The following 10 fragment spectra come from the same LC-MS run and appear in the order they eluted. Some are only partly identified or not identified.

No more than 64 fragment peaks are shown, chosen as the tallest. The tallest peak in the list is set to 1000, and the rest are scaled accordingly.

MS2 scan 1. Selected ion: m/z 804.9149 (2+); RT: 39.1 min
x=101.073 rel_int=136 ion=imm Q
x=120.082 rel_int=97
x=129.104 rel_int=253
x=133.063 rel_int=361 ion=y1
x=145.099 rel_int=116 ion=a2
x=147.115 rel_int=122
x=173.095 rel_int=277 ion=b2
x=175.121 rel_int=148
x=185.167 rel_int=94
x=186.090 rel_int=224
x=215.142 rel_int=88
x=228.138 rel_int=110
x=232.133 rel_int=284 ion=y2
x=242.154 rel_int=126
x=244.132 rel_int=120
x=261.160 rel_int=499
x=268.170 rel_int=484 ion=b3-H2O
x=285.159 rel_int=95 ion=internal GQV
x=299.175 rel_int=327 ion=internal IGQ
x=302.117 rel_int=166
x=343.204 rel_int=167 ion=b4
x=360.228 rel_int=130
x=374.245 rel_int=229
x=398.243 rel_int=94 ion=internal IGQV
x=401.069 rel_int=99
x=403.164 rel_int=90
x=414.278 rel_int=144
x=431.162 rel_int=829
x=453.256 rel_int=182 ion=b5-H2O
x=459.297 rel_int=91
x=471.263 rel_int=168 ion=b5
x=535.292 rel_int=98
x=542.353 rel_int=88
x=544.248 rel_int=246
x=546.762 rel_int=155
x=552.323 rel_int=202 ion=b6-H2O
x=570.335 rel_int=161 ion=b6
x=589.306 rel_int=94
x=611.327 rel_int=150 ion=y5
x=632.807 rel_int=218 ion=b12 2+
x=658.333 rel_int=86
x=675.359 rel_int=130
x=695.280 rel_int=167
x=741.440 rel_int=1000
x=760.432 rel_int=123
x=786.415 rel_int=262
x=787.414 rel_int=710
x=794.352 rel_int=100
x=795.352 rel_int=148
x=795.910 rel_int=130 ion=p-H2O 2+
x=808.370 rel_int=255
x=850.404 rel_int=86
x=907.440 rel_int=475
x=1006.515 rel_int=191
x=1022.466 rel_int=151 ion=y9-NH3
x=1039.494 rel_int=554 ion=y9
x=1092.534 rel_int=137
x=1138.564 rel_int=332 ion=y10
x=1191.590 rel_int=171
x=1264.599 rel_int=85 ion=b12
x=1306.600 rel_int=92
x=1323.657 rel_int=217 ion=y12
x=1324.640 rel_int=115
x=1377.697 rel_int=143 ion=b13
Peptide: ATIGQVGNEQHELVN
Est. probability: 99%
Modifications: none | Elemental formula: C67H109N21O25 | Matched intensity: 37% | Precursor neutral mass: 1607.815 Da

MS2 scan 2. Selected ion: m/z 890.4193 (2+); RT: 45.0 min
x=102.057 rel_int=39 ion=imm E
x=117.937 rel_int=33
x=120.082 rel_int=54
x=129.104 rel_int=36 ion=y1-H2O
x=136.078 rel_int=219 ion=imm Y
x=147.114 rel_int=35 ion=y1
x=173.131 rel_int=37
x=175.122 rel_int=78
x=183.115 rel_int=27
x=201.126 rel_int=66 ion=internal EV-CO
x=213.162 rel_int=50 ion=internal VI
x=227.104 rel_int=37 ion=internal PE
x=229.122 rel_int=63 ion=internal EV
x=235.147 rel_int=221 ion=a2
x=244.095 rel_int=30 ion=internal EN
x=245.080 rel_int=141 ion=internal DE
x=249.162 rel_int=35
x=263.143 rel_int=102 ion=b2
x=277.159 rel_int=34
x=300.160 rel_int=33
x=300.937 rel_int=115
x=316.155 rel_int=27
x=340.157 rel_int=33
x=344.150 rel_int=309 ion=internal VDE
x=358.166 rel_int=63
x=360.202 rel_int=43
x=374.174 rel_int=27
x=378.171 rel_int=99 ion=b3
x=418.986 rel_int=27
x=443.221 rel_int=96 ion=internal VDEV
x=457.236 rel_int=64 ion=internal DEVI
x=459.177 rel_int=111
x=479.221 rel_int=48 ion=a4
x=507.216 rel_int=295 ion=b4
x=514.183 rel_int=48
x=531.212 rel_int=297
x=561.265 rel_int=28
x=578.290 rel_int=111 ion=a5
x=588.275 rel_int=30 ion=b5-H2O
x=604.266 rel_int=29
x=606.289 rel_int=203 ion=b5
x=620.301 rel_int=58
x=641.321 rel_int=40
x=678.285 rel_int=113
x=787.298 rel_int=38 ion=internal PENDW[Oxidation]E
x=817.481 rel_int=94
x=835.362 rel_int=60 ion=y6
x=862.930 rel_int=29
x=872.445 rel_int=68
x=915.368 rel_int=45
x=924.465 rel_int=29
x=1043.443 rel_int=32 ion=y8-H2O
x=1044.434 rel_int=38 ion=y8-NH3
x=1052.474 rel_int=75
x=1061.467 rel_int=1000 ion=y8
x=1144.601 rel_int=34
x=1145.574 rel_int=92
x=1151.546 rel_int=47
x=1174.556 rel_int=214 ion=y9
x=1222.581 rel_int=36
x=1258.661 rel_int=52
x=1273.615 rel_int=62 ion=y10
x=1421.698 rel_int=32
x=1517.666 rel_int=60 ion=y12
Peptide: YVDEVIPENDW[Oxidation]EQK
Est. probability: 45%
Precursor neutral mass: 1778.824 Da

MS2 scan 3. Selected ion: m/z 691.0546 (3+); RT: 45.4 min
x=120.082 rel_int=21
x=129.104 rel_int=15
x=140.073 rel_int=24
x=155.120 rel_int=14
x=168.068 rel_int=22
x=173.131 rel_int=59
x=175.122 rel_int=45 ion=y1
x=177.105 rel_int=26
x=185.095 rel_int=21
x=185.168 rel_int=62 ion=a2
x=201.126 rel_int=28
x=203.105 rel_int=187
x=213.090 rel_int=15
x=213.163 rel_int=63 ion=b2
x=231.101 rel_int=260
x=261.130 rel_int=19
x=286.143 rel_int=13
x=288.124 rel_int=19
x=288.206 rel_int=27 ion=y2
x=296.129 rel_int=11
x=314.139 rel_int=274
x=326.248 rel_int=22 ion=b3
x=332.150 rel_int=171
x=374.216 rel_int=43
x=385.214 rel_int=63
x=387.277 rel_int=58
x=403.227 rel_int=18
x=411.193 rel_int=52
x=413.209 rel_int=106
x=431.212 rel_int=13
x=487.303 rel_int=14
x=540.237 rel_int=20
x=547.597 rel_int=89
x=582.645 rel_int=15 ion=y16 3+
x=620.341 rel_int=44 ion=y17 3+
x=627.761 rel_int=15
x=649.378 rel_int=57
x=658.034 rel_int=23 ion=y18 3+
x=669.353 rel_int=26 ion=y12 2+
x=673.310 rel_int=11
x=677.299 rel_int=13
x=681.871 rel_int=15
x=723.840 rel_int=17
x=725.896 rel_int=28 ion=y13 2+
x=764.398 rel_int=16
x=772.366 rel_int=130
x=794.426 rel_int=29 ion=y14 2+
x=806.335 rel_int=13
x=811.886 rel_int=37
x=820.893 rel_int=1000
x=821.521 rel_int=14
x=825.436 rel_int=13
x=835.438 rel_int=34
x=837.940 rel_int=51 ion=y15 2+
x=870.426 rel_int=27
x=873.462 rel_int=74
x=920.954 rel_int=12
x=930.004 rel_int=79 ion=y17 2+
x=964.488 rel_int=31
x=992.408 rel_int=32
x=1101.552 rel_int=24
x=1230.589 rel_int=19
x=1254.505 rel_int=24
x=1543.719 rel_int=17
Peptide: VLLASHLGRPN[Ammonia-loss]GEVVEELR
Est. probability: 35%
Precursor neutral mass: 2070.142 Da

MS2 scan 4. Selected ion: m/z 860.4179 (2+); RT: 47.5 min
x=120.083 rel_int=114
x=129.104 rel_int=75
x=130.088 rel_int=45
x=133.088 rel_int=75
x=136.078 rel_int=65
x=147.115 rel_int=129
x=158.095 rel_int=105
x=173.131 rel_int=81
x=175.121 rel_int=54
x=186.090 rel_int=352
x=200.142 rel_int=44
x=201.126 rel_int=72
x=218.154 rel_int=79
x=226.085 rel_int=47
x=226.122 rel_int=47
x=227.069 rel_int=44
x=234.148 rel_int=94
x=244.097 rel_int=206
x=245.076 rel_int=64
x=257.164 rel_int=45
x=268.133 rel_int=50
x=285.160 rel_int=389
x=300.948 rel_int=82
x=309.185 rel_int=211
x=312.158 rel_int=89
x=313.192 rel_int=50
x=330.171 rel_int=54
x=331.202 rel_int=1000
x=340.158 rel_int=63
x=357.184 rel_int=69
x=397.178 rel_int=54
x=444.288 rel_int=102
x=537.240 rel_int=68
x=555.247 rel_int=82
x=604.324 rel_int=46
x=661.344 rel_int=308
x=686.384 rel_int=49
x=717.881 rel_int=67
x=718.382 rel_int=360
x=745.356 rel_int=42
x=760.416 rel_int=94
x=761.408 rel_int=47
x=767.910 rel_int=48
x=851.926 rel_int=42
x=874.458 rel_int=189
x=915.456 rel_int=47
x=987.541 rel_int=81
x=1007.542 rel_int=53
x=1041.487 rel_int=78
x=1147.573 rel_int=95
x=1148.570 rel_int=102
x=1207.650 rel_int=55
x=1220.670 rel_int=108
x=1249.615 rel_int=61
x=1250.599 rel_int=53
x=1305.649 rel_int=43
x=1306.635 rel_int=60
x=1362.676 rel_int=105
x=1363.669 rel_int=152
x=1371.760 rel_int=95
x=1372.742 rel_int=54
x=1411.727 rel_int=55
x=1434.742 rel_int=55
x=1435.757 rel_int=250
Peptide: no confident match
Precursor neutral mass: 1718.821 Da

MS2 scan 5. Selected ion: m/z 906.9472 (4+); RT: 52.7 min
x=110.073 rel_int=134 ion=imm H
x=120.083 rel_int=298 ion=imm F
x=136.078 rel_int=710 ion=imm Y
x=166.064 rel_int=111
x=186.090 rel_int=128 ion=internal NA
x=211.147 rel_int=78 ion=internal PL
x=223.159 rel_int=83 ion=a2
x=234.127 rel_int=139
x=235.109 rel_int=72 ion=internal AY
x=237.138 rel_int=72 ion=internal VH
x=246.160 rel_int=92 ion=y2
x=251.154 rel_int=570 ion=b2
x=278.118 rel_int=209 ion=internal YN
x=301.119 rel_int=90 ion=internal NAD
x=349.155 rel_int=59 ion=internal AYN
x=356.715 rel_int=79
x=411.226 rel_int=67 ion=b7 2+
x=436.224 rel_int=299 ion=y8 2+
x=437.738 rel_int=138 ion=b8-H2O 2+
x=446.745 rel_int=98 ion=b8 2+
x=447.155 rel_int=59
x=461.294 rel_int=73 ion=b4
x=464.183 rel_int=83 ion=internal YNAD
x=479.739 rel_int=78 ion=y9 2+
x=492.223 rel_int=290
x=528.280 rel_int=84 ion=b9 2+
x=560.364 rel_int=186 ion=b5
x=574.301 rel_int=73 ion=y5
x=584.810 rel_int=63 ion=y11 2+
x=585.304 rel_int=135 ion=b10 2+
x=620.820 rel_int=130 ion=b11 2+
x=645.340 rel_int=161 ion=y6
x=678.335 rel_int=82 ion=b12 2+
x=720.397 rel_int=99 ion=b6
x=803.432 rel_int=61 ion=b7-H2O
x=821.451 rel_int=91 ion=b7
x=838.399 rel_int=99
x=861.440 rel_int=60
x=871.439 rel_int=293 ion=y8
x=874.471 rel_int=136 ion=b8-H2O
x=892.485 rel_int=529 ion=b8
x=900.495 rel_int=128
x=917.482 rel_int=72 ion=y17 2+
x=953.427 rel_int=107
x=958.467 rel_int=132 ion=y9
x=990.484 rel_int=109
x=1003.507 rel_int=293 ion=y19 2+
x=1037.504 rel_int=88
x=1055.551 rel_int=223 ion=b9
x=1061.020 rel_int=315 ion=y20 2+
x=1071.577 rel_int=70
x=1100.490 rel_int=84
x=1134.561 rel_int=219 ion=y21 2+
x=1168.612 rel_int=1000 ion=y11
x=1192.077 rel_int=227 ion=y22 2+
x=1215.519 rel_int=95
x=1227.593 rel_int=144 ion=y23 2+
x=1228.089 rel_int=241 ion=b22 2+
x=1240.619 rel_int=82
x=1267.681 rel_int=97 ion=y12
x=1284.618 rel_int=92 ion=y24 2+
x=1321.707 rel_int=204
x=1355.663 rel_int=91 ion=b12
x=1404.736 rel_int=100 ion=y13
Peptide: LHPLVC[Carbamidomethyl]TAYNADFDGDQMAVHVPLSPEAQAEAR at M+2
Est. probability: 99%
Modifications: carbamidomethylation on C6 | Elemental formula: C157H240N44O51S2 | Matched intensity: 83% | Precursor neutral mass: 3623.760 Da (M+2 peak)

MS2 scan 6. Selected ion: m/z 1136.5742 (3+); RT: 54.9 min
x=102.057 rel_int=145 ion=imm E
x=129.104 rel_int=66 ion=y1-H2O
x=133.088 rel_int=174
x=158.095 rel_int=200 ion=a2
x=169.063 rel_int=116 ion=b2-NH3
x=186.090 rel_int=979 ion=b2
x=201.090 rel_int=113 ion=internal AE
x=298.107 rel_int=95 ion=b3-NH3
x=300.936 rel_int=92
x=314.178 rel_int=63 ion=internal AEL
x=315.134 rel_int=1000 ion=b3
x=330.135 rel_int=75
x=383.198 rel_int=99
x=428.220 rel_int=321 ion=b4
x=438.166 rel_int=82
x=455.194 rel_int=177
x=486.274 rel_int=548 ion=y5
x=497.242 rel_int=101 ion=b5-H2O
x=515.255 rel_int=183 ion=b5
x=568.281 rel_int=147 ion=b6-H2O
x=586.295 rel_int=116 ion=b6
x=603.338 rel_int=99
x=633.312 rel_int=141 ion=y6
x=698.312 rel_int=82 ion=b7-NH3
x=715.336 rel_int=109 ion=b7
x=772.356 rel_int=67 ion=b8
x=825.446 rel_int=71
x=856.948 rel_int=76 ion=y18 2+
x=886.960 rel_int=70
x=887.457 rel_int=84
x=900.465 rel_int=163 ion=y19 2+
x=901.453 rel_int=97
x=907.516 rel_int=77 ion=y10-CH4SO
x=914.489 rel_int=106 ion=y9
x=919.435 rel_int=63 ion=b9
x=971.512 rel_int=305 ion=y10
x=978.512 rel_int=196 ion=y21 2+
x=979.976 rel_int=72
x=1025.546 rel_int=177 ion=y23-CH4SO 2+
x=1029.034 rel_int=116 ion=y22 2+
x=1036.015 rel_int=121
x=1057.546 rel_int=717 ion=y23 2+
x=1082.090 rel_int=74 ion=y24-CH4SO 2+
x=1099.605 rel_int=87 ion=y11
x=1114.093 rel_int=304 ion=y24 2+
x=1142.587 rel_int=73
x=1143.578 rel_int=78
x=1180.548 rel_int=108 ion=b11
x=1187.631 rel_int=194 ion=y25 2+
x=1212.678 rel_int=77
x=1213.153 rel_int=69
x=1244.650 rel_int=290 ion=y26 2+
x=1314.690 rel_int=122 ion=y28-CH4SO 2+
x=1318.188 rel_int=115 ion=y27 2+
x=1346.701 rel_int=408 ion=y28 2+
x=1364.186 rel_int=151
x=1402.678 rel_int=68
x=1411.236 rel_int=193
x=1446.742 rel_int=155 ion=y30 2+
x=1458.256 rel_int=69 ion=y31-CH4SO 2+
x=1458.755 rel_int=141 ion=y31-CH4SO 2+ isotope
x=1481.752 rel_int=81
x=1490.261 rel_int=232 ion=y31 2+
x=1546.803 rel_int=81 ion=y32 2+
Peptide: NAELSAEGFNFIGTGVSGGEEGALKGPAIM[Oxidation]PGGQK at M+1
Est. probability: 99%
Modifications: oxidation on M30 | Elemental formula: C147H232N40O51S | Matched intensity: 81% | Precursor neutral mass: 3406.701 Da (M+1 peak)

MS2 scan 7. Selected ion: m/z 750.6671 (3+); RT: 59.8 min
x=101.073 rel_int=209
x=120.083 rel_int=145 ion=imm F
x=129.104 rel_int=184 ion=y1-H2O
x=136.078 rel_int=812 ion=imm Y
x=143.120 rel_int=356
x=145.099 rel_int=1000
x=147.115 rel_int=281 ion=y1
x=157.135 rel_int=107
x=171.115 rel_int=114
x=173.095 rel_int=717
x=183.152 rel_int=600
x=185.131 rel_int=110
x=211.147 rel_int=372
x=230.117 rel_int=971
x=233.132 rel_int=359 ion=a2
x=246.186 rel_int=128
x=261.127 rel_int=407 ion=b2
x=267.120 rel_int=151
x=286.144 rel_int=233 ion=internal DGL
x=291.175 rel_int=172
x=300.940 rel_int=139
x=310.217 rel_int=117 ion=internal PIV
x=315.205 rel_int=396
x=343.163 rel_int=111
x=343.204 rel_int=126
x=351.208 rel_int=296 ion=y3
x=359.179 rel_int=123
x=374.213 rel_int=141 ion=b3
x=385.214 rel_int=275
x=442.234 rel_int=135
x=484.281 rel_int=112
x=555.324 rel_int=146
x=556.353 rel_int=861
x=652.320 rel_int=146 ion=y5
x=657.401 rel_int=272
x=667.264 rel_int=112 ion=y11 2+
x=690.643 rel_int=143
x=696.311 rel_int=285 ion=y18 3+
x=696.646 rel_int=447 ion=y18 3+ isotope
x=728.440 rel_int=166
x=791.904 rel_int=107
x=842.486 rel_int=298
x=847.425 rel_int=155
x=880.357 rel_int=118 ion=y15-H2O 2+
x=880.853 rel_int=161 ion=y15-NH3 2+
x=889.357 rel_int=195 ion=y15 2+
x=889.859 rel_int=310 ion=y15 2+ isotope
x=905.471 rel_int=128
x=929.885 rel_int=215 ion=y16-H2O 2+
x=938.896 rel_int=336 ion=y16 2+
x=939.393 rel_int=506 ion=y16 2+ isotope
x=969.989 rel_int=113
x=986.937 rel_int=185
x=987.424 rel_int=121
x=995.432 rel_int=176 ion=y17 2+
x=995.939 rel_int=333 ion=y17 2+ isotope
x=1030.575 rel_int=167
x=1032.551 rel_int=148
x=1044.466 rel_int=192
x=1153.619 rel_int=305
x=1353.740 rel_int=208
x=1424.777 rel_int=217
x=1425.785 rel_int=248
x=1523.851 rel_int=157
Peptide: YPIVSIEDGLDENDWDGFK with a calcium ion in place of two protons (+37.947 Da); the site is not settled
Est. probability: 40%
Precursor neutral mass: 2248.979 Da

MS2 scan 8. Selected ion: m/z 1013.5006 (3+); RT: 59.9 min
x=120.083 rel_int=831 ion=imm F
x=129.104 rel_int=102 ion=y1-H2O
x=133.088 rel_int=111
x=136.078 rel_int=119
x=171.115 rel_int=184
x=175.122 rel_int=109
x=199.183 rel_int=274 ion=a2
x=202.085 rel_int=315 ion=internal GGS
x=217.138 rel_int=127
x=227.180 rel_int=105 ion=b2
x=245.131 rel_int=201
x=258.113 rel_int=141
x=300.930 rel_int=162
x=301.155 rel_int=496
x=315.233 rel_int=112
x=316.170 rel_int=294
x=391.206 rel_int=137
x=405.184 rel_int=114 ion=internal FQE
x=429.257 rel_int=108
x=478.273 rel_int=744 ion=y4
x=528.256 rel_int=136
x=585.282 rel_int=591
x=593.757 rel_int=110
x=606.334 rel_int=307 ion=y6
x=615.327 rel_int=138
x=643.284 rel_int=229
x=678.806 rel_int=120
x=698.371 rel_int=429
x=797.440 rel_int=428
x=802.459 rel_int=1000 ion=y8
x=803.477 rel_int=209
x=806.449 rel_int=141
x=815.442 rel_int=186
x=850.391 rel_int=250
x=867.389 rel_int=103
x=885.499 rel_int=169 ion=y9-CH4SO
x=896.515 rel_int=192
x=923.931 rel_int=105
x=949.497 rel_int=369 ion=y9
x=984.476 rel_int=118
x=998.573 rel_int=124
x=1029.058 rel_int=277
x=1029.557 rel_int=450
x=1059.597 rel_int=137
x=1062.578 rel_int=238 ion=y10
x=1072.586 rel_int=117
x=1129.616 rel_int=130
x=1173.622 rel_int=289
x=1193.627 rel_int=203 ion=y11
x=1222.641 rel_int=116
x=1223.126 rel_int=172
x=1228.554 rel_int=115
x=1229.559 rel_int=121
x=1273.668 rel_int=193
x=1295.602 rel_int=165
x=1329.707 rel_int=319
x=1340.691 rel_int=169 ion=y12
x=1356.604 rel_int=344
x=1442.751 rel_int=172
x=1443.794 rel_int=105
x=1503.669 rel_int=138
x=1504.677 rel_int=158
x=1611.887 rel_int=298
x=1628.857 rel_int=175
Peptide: IINGGSHADNSIDFQEFMIM[Oxidation]PVGAPSFK
Est. probability: 90%
Modifications: oxidation on M20 | Elemental formula: C135H204N34O42S2 | Matched intensity: 33% | Precursor neutral mass: 3037.480 Da

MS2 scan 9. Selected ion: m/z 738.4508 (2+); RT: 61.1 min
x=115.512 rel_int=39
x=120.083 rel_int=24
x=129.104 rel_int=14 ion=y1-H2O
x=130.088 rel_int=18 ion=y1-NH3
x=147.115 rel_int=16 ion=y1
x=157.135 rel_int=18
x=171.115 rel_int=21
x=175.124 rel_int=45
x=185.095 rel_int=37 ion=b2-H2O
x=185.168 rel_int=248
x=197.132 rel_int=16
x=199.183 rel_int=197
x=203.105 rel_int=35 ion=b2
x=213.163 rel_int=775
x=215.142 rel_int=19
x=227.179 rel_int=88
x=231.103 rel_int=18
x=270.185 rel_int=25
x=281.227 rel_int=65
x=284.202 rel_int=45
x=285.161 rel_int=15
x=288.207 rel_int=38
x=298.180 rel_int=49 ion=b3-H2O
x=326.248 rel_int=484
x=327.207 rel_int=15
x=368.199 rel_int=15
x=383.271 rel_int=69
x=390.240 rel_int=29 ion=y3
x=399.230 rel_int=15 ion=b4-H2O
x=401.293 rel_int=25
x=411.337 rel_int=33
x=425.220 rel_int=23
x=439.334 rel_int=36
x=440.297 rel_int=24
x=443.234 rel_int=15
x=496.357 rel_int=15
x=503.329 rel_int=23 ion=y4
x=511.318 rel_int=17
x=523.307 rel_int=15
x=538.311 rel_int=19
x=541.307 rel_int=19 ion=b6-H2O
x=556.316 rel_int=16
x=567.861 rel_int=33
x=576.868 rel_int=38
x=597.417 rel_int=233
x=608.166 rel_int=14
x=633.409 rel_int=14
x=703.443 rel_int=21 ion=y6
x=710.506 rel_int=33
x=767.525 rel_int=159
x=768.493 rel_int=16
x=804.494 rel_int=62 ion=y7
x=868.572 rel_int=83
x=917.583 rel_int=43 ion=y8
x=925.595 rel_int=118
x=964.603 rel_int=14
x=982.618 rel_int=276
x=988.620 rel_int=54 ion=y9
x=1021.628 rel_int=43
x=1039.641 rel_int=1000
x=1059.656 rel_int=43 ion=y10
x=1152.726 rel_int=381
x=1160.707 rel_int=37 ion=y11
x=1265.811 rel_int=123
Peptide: TTLTAAITTVLS[Formyl]KK
Est. probability: 30%
Competing matches: TTLTAAITTVLSK[Formyl]K, probability 10%
Precursor neutral mass: 1474.887 Da

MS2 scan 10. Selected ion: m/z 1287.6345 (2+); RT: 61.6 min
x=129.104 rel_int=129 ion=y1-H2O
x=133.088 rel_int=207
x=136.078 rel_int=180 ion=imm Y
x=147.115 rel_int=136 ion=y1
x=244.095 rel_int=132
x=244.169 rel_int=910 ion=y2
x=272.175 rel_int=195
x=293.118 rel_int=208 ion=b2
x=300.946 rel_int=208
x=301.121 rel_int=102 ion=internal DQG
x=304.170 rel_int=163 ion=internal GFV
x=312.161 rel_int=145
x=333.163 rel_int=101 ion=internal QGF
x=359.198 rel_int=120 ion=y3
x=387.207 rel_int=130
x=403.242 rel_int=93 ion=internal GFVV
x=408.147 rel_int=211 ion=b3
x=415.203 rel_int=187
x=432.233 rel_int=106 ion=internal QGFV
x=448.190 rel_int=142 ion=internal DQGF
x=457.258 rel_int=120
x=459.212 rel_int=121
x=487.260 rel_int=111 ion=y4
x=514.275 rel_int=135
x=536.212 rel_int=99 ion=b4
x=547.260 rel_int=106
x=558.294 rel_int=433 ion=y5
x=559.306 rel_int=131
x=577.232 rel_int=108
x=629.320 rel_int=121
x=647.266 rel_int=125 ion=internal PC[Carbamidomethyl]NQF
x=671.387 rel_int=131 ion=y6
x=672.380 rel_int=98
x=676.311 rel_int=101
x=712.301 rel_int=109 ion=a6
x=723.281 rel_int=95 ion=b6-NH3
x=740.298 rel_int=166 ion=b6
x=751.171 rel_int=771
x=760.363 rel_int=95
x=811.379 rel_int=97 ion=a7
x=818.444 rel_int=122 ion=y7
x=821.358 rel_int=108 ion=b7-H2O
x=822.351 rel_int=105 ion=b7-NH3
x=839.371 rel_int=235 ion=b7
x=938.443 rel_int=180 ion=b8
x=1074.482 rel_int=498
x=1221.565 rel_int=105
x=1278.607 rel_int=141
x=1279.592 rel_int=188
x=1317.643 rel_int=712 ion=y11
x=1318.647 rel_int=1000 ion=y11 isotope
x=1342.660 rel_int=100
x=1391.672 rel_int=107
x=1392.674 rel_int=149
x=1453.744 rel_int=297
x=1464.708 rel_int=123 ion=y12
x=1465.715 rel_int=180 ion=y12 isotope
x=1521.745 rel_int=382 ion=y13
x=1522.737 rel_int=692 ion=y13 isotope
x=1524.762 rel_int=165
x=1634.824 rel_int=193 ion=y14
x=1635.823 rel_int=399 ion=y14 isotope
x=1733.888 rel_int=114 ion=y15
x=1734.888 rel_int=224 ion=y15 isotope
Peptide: YEDQGFVVLGFPC[Carbamidomethyl]NQFLAQDPK at M+2
Est. probability: 98%
Modifications: carbamidomethylation on C13 | Elemental formula: C118H170N28O35S | Matched intensity: 64% | Precursor neutral mass: 2573.254 Da (M+2 peak)

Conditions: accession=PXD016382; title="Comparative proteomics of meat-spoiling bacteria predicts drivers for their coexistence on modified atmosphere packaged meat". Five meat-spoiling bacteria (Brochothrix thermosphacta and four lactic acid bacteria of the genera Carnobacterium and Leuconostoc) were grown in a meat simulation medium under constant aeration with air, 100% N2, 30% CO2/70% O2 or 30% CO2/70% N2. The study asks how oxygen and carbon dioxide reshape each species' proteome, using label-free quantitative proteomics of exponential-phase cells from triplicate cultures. The digest was prepared with trypsin. Instrument: Q Exactive HF-X; fragmentation: HCD.